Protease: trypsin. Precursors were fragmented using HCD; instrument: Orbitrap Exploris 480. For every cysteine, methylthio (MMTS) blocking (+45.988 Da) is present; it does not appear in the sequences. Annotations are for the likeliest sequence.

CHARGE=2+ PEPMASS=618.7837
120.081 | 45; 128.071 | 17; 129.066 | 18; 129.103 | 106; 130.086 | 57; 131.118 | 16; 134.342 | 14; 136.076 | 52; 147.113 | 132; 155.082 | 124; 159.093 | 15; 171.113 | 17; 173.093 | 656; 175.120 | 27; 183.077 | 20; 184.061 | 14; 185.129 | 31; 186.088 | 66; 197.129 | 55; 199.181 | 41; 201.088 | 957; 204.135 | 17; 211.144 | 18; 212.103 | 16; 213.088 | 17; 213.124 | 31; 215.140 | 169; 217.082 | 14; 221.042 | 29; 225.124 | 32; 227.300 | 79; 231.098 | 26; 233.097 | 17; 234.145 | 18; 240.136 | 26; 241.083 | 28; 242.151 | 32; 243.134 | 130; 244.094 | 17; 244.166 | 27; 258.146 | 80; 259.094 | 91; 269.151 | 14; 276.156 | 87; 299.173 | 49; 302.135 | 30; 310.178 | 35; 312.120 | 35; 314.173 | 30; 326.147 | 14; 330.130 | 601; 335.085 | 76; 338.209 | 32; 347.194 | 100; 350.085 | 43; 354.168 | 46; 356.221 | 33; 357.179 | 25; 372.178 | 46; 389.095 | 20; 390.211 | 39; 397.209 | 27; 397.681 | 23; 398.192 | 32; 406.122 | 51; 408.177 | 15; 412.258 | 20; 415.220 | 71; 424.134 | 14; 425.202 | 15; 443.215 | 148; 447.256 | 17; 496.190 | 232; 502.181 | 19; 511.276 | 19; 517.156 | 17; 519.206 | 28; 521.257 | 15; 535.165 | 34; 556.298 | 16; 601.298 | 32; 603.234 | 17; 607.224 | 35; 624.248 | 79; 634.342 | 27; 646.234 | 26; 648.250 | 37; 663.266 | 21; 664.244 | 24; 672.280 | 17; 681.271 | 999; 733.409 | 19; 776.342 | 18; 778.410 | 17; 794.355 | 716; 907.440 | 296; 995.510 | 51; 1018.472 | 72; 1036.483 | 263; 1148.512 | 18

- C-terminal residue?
  Lysine (K).

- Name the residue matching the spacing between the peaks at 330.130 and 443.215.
  The spacing of 113.085 matches leucine or isoleucine (L/I), whose residue mass is 113.084.

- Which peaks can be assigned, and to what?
  y1 +K: 147.11
y2 +E: 276.16
y3 +A: 347.19
y4 +C: 496.19
y5 +Q: 624.25
y6 +G: 681.27
y7 +L: 794.36
y7++: 397.68
y8 +L: 907.44
y9 +E: 1036.48
b2 +AE: 201.09
b3 +E: 330.13
b4 +L: 443.22
b5 +L: 556.30
y1-H2O: 129.10
y1-NH3: 130.09
y2-H2O: 258.15
y5-NH3: 607.22
y6-H2O: 663.27
y6-NH3: 664.24
y7-H2O: 776.34
y9-H2O: 1018.47
b2-H2O: 183.08
b3-H2O: 312.12
b4-H2O: 425.20
a2: 173.09
a3: 302.14
a4: 415.22
int LG: 171.11
int GQ: 186.09
int EL-CO: 215.14
int CA: 221.04
int EL-H2O: 225.12
int EE-CO: 231.10
int EE-H2O: 241.08
int EL: 243.13
int EE: 259.09
int LGQ: 299.17
int GQC: 335.09
int ELL-H2O: 338.21
int CAE: 350.09
int EEL-H2O: 354.17
int ELL: 356.22
int EEL: 372.18
int GQCA: 406.12
int LLGQ: 412.26

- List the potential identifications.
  {"AEELLGQCAEK": 0.99}

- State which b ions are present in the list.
  b2, b3, b4 and b5.

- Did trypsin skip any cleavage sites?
  Zero missed sites.